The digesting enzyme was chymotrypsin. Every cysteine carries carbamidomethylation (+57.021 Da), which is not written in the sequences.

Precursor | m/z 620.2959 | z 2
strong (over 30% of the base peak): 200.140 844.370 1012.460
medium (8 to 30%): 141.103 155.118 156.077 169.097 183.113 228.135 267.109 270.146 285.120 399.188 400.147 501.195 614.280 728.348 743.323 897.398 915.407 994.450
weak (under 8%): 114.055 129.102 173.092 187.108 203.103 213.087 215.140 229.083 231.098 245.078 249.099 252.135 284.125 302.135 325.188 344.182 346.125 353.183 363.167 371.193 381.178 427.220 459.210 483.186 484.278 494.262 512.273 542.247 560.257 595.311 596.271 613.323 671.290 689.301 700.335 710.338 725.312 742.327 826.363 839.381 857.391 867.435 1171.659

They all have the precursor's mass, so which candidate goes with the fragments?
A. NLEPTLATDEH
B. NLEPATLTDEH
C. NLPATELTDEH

NLPATELTDEH, labeled C. Series b and y, matched ions: 6 for A, 7 for B and 11 for C.

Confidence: firm
Fragment matches: 141.10: int PA-CO | 156.08: y1 | 169.10: int PA | 173.09: int AT | 200.14: a2 | 203.10: int TE-CO | 213.09: int TE-H2O | 215.14: int LT | 228.14: b2 | 231.10: int TE | 245.08: int DE | 252.14: int PAT-H2O | 267.11: y2-H2O | 270.15: int PAT | 284.13: int ATE-H2O | 285.12: y2 | 302.14: int ATE | 325.19: b3 | 344.18: int TEL | 346.13: int TDE | 399.19: int PATE | 400.15: y3 | 459.21: int ELTD | 483.19: y4-H2O | 501.20: y4 | 512.27: int PATEL | 596.27: y5-H2O | 613.32: int PATELT | 614.28: y5 | 725.31: y6-H2O | 743.32: y6 | 826.36: y7-H2O | 844.37: y7 | 897.40: y8-H2O | 915.41: y8 | 994.45: y9-H2O | 1012.46: y9